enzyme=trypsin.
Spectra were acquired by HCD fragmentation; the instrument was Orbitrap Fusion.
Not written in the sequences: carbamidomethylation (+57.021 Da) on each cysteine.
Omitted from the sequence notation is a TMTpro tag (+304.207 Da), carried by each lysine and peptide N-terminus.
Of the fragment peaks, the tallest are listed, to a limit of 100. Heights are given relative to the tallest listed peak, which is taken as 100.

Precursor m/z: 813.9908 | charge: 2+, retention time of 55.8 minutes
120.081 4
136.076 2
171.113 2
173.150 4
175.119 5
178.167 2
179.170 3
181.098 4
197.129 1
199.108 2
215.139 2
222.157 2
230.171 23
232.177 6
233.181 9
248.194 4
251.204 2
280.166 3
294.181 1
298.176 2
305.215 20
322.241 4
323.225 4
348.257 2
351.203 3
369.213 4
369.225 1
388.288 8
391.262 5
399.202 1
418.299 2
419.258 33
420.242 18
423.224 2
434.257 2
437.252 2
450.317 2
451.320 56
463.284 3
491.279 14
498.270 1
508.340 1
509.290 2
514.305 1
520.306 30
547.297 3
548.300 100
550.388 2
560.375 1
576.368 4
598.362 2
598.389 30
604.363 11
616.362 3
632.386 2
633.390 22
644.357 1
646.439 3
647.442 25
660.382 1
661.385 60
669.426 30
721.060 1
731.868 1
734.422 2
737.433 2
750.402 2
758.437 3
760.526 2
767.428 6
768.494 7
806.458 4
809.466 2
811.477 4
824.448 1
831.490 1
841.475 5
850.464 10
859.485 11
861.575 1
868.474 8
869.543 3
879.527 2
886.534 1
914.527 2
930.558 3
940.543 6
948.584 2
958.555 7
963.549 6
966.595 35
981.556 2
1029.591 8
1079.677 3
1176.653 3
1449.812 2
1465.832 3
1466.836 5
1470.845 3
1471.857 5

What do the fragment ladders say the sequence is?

Neutral precursor mass: 1625.967 Da, from m/z 813.9908 at charge 2+.

For the y series, read from the C-terminus and start from water plus a proton (19.018):
y1 451.320: +432.302 = K(+304.21)
y2 598.389: +147.069 = F
y3 669.426: +71.037 = A
y4 768.494: +99.068 = V
y5 869.543: +101.049 = T
y6 966.595: +97.052 = P
y7 1079.677: +113.082 = L/I
Taking the last y ion from MH+ leaves 547.30 = tentatively D + Q, or E + N, or G + W, after taking off the terminal +304.21, order unknown

Reading from the N-terminal end, the b series starts at a proton (1.007):
b1 419.258: +418.251 = N with the terminal +304.21
b2 548.300: +129.042 = E
b3 661.385: +113.085 = L/I
b4 758.437: +97.052 = P
b5 859.485: +101.048 = T
b6 958.555: +99.070 = V
b7 1029.591: +71.036 = A
b8 1176.653: +147.062 = F
Delta mass, final b ion to full peptide (MH+ minus water): 432.31 = K(+304.21)

The match is NELPTVAFK (calculated mass 1625.964 Da). Caveat: nothing in these steps tells L from I.

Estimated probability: 99%
Explained peaks: 451.320 y1, 598.389 y2, 669.426 y3, 768.494 y4, 869.543 y5, 966.595 y6, 1079.677 y7, 419.258 b1, 548.300 b2, 661.385 b3, 758.437 b4, 859.485 b5, 958.555 b6, 1029.591 b7, 1176.653 b8, 948.584 y6-H2O, 644.357 b3-NH3, 841.475 b5-H2O, 940.543 b6-H2O, 391.262 a1, 520.306 a2, 633.390 a3, 831.490 a5, 930.558 a6, 171.113 int(VA), 181.098 int(PT-H2O), 199.108 int(PT), 280.166 int(PTV-H2O), 298.176 int(PTV), 369.213 int(PTVA), 120.081 imm F, 305.215 cleaved tag